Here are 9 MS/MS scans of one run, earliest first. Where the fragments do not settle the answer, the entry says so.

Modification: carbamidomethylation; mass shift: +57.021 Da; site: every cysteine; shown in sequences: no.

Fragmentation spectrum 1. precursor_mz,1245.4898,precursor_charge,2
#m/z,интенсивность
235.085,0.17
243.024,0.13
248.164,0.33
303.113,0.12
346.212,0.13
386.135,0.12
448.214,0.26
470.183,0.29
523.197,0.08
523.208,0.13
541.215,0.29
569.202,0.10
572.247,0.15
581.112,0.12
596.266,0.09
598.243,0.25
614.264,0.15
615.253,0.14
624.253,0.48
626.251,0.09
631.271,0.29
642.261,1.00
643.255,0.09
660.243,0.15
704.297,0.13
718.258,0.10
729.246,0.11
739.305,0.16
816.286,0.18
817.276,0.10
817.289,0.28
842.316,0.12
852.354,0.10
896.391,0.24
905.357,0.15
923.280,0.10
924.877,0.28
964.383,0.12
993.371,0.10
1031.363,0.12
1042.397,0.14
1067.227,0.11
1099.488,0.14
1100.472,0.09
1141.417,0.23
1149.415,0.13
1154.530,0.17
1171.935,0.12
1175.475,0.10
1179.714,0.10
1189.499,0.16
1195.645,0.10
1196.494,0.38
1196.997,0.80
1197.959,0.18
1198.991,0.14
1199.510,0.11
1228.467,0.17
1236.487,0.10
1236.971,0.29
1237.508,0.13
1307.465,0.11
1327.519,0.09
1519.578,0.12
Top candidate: THCAATPSSSEDTETVSNS(+79.97)SEGR (prob. 70%); else THCAATPSSSEDTETVSNSS(+79.97)EGR (prob. 10%); else other (prob. 20%)
Measured neutral mass: 2488.965 Da
Matched peaks, assuming the first: {"b(6)": 642.26, "p-H3PO4++ iso1": 1197.00, "b(6)-H2O": 624.25, "p-H3PO4++": 1196.49, "y(6)-H3PO4": 631.27, "b(4)": 470.18, "p-NH3++": 1236.97, "b(5)": 541.22, "y(17)++": 924.88, "y(4)": 448.21, "y(7)": 816.29, "y(11)-H2O": 1228.47, "b(7)": 739.31, "b(5)-H2O": 523.21, "b(22)-H2O++": 1149.42, "internal CAA": 303.11, "y(6)": 729.25, "p-H2O++": 1236.49, "b(13)-H2O": 1327.52}

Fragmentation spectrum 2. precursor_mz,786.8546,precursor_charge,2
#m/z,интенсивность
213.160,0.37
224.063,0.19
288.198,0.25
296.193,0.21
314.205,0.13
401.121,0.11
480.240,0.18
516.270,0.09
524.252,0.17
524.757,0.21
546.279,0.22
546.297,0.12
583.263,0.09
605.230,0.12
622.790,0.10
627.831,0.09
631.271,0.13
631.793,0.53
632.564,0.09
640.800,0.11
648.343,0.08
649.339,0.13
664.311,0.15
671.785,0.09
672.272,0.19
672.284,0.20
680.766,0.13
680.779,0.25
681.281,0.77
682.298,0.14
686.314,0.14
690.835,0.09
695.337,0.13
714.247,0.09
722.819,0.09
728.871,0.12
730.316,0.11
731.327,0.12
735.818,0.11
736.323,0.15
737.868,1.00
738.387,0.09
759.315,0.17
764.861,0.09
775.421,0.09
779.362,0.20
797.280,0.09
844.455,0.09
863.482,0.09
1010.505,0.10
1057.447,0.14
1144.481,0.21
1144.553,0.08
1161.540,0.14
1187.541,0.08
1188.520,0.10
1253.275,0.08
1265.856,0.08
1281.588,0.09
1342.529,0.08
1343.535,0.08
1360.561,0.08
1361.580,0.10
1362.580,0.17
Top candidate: IVTDSDS(+79.97)KTEELR (prob. 90%); else IVTDSDSKT(+79.97)EELR (prob. 5%)
Cleavages seen: 8 of 12; Measured neutral mass: 1571.695 Da
Matched peaks, assuming the first: {"p-H3PO4++": 737.87, "y(11)-H3PO4++": 631.79, "b(2)": 213.16, "y(11)++": 680.78, "y(2)": 288.20, "b(3)-H2O": 296.19, "y(9)": 1144.48, "y(11)-NH3++": 672.27, "y(8)-H3PO4++": 480.24, "y(10)-H3PO4": 1161.54, "y(8)": 1057.45, "b(3)": 314.21, "y(4)": 546.30, "y(12)++": 730.32, "y(6)": 775.42, "y(11)-H2O++": 671.79, "y(7)-H3PO4": 844.46, "b(5)": 516.27, "b(11)-H3PO4": 1187.54, "y(11)-NH3": 1343.54, "y(11)": 1360.56, "y(11)-H2O": 1342.53}

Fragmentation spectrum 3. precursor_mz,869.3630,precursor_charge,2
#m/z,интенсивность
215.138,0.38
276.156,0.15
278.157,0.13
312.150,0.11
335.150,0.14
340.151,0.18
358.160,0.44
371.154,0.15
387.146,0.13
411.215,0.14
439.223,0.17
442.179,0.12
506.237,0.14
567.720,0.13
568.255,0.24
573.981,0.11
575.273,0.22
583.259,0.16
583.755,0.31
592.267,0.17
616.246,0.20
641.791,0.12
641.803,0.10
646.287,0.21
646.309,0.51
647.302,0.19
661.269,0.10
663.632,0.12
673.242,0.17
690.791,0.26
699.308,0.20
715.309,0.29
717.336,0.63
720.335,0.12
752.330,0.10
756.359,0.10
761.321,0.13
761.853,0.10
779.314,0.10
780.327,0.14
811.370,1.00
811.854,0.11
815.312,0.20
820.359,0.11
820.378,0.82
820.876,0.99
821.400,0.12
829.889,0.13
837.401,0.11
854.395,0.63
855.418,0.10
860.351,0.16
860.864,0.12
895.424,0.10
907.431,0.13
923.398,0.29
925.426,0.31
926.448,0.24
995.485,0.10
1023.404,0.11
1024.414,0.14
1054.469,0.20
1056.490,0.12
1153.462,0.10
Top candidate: ELDVEEAHAAS(+79.97)TEEK (prob. 95%)
Cleavages seen: 6 of 14; Measured neutral mass: 1736.711 Da
Matched peaks: {"p-H3PO4++ iso1": 820.88, "p-H3PO4++": 820.38, "y(8)-H3PO4": 854.40, "y(7)-H3PO4": 717.34, "y(6)-H3PO4": 646.31, "b(3)": 358.16, "a(2)": 215.14, "y(9)-H3PO4": 925.43, "b(6)": 715.31, "b(8)": 923.40, "y(12)++": 690.79, "b(5)-H2O": 568.26, "y(5)-H3PO4": 575.27, "y(7)": 815.31, "y(13)-H3PO4++": 699.31, "y(10)-H3PO4": 1054.47, "b(3)-H2O": 340.15, "y(5)": 673.24, "b(4)-H2O": 439.22, "y(11)-H3PO4++": 592.27, "p-H2O++": 860.35, "y(2)": 276.16, "y(9) iso1": 1024.41, "y(4)": 506.24, "y(10)-H2O++": 567.72, "p-NH3++": 860.86, "y(9)": 1023.40, "y(12)-H3PO4++": 641.80}

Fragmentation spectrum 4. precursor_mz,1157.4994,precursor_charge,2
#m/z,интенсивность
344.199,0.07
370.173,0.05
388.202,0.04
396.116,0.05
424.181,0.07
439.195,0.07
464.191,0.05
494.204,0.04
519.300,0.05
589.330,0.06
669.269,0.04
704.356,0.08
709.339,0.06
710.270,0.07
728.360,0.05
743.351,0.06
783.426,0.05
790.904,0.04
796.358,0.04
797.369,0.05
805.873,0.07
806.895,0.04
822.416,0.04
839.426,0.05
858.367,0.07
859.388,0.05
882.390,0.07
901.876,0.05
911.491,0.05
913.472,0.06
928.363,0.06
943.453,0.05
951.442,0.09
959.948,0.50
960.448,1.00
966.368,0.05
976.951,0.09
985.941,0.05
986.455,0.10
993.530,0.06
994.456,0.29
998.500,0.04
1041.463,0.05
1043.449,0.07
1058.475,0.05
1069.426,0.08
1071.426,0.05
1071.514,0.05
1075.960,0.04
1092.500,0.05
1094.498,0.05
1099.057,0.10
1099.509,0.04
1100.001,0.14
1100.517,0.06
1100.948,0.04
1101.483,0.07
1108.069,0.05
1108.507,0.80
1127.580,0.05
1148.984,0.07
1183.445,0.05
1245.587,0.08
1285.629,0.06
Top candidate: DLS(+79.97)PPDNHLSPQNDDALETR (prob. 90%)
Cleavages seen: 6 of 19; Measured neutral mass: 2312.984 Da
Matched peaks: {"y(17)++ iso1": 960.45, "p-H3PO4++": 1108.51, "y(17)++": 959.95, "y(18)-H3PO4++": 994.46, "y(19)++": 1100.00, "y(17)-NH3++": 951.44, "b(9)": 1069.43, "y(6)": 704.36, "y(11)": 1245.59, "b(8)-H3PO4": 858.37, "internal PPDN": 424.18, "y(18)++": 1043.45, "p-NH3++": 1148.98, "y(5)": 589.33, "internal PDNH": 464.19, "b(3)": 396.12, "b(10)-H3PO4": 1058.48}

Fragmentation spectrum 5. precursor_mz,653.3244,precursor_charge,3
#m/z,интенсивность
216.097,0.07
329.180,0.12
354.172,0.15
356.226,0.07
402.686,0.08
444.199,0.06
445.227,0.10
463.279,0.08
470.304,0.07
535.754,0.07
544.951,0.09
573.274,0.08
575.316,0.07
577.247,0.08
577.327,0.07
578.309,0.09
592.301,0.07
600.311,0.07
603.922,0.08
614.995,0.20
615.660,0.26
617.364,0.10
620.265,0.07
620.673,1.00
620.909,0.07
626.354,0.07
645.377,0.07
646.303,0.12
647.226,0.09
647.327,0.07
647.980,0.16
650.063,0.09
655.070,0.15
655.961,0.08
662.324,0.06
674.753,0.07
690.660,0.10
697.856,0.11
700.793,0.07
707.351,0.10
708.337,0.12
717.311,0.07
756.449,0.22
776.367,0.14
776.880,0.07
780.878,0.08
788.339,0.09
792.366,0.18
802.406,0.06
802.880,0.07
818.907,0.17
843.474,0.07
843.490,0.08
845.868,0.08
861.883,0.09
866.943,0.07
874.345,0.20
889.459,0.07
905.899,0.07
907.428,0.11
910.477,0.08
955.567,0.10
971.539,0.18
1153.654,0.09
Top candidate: KLNISSLSQLS(+79.97)PPNDHK (prob. 90%)
Cleavages seen: 6 of 16; Measured neutral mass: 1956.951 Da
Matched peaks: {"p-H3PO4+++": 620.67, "b(7)": 756.45, "y(7)": 874.35, "b(9)": 971.54, "y(6)++": 354.17, "y(7)-H3PO4": 776.37, "internal LSQ": 329.18, "y(8)-H3PO4++": 445.23, "y(6)": 707.35, "b(11)-H3PO4": 1153.65, "b(8)": 843.49, "b(11)-H3PO4++": 577.33, "b(6)-NH3": 626.35, "b(3)": 356.23, "p-H2O+++": 647.33, "y(8)-H3PO4": 889.46}

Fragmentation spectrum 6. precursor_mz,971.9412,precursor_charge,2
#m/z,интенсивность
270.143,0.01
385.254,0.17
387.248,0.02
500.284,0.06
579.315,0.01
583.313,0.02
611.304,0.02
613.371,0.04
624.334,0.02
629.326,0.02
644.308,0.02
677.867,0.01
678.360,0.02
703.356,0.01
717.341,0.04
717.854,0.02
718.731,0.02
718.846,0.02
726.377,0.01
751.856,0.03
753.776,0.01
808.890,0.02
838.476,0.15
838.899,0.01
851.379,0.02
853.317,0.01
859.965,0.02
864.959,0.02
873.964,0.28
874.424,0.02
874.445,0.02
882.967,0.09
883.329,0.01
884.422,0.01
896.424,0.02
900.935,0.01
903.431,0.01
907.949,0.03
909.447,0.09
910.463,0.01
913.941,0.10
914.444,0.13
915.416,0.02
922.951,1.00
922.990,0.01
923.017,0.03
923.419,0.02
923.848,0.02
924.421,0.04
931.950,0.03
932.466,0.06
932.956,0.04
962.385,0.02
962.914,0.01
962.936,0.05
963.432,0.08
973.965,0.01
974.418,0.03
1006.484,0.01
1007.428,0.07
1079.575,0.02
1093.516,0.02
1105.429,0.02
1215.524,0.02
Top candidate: TQLS(+79.97)QGRSS(+79.97)PQLDPLR (prob. 70%); else T(+79.97)QLSQGRSS(+79.97)PQLDPLR (prob. 10%); else TQLS(+79.97)QGRS(+79.97)SPQLDPLR (prob. 5%); else other (prob. 15%)
Measured neutral mass: 1941.868 Da
Matched peaks, assuming the first: {"p-H3PO4++": 922.95, "y(3)": 385.25, "y(7)": 838.48, "p-NH3++": 963.43, "b(9)-H3PO4": 1007.43, "y(4)": 500.28, "p-H2O++": 962.94, "y(5)": 613.37, "y(12)++": 717.34, "y(13)-H3PO4++": 751.86, "b(7)": 851.38, "y(11)-H2O++": 644.31, "b(9)": 1105.43}

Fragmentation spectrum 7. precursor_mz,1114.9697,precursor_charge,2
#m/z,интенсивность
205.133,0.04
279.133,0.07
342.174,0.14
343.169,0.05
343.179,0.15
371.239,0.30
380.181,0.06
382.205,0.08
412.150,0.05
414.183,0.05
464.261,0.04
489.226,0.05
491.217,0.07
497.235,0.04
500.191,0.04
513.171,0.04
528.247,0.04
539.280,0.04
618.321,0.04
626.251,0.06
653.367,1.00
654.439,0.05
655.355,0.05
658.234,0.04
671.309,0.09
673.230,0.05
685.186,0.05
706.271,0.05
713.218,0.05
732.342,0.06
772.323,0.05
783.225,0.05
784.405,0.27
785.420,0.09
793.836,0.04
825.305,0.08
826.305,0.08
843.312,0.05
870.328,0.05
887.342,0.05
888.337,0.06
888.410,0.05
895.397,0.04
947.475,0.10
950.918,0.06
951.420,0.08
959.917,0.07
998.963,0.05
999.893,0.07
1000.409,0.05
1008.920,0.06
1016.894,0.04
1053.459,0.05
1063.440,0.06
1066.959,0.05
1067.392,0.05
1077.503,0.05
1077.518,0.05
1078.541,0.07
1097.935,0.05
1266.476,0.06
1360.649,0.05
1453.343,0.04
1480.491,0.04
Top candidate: NVQWDEDS(+79.97)VEYMPANPVR (prob. 99%)
Cleavages seen: 9 of 17; Measured neutral mass: 2227.925 Da
Matched peaks: {"y(6)": 653.37, "y(3)": 371.24, "y(7)": 784.41, "b(3)": 342.17, "y(8)": 947.48, "internal ANPV": 382.21, "y(16)-NH3++": 999.89, "b(5)-NH3": 626.25, "b(7)": 887.34, "b(6)": 772.32, "b(7)-NH3": 870.33, "y(5)-NH3": 539.28, "y(15)-H3PO4++": 895.40, "b(4)": 528.25, "y(13)++": 793.84}

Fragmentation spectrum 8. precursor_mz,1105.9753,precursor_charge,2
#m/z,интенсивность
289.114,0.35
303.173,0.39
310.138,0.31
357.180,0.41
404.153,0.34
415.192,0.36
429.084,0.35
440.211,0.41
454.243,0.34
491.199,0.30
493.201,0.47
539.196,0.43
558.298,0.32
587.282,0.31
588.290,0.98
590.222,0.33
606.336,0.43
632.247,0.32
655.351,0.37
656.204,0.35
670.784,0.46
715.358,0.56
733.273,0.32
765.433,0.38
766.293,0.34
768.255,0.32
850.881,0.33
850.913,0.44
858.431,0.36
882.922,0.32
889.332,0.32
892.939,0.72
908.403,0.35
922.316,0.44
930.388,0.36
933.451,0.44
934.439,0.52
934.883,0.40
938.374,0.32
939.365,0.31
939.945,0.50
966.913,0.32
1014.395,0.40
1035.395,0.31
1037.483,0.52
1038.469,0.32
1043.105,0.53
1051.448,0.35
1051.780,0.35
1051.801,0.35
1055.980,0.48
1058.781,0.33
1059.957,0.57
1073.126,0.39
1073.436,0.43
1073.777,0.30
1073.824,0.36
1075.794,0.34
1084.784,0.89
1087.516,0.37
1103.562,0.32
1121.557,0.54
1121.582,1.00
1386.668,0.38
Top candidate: CST(+79.97)PELGLDEQSVQPWER (prob. 60%); else CS(+79.97)TPELGLDEQSVQPWER (prob. 25%); else other (prob. 15%)
Measured neutral mass: 2209.936 Da
Matched peaks, assuming the first: {"y(5)": 715.36, "y(16)-H3PO4++": 933.45, "y(11)": 1386.67, "b(3)": 429.08, "b(6)": 768.26, "y(15)-H2O++": 882.92, "b(8)": 938.37, "y(4)": 587.28, "b(9)-H2O": 1035.40}

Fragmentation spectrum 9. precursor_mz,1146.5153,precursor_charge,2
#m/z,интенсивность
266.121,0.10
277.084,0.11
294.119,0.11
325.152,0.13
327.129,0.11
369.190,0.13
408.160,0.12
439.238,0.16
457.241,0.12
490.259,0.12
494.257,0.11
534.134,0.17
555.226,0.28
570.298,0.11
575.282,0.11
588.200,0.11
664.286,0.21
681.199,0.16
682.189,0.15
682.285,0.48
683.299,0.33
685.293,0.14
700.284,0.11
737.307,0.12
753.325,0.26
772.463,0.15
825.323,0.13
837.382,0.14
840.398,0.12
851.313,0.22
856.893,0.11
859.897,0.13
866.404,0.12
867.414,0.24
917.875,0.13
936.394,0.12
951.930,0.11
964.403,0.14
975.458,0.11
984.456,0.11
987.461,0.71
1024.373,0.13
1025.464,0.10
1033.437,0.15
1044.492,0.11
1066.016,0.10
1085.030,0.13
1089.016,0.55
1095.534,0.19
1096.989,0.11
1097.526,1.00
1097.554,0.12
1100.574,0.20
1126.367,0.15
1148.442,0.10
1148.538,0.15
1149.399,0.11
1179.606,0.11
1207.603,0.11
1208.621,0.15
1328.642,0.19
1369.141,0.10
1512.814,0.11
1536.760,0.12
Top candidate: S(+79.97)HNDFVAILDLPEGEHQYK (prob. 90%)
Cleavages seen: 5 of 18; Measured neutral mass: 2291.016 Da
Matched peaks: {"p-H3PO4++": 1097.53, "y(8)": 987.46, "b(6)-H3PO4": 682.29, "b(7)-H3PO4": 753.33, "b(7)": 851.31, "y(11)": 1328.64, "b(4)": 534.13, "b(5)": 681.20, "b(8)": 964.40, "b(9)-H3PO4++": 490.26, "a(8)": 936.39, "b(8)-H3PO4": 866.40, "b(11)-H3PO4": 1207.60}

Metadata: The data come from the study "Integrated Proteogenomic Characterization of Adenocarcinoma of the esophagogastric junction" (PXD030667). The sample originates from Homo sapiens. The protease used was trypsin. The experiment used autoflex as its mass spectrometer.